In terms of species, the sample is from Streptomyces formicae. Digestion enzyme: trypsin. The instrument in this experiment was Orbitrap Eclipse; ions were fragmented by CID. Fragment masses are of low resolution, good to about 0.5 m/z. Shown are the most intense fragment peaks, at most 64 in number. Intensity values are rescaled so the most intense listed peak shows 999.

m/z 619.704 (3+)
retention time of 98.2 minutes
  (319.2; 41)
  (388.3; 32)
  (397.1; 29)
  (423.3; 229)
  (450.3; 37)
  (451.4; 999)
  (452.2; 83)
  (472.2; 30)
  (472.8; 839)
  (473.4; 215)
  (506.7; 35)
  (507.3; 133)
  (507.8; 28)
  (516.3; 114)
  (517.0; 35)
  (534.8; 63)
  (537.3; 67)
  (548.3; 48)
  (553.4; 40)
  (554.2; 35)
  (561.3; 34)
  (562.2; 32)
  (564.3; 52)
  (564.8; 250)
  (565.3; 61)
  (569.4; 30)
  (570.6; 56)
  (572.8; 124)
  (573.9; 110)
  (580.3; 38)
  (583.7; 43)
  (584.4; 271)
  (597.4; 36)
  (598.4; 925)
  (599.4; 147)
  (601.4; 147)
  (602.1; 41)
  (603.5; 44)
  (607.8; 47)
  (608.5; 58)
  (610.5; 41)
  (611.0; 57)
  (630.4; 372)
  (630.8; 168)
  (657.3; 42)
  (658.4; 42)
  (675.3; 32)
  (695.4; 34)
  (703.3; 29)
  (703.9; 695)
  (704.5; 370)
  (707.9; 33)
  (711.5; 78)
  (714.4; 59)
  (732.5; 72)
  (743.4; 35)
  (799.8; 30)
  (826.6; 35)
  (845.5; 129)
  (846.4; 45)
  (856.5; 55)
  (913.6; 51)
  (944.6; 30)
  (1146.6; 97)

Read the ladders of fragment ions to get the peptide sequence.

Given a precursor m/z of 619.704 and a charge of 3+, the neutral mass equals 1856.090 Da.

Stepping through the y ions from the C-terminus, beginning from water plus a proton (19.018):
y1 451.4: +432.4 = K(+304.21)
y2 598.4: +147.0 = F
y3 711.5: +113.1 = L/I
y4 826.6: +115.1 = D
y5 913.6: +87.0 = S
Delta mass, final y ion to intact peptide (MH+): 943.5 = a gap that this step does not resolve

The b ions, taken from the N-terminus, build up from a proton (1.007):
b ion 603.5: +602.5 = a gap that this step does not resolve
b ion 732.5: +129.0 = E
b ion 845.5: +113.0 = L/I
b ion 944.6: +99.1 = V
b ion 1146.6: +202.0 = tentatively A + M, or D + S, or T + T, order unknown
MH+ minus water minus the last b ion: 692.5 = a gap that this step does not resolve

Reading, N- to C-terminus: [gap 602.5]ELVSDLFK(+304.21) (unresolved stretches are given as masses). L = Leu or Ile.

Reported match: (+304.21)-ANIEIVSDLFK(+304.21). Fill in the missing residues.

602.5 = (+304.21)-ANI (calculated 602.371)
Total: 1856.090 Da calculated, 1856.090 Da from the precursor.

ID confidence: very high
Explained peaks: 423.3 = b5^2 | 451.4 = y1 | 452.2 = y1+i | 472.8 = b6^2 | 516.3 = b7^2 | 564.8 = b8-H2O^2 | 598.4 = y2 | 599.4 = y2+i | 603.5 = b3 | 630.4 = b9^2 | 703.9 = b10^2 | 711.5 = y3 | 714.4 = b4-H2O | 732.5 = b4 | 826.6 = y4 | 845.5 = b5 | 846.4 = b5+i | 913.6 = y5 | 944.6 = b6 | 1146.6 = b8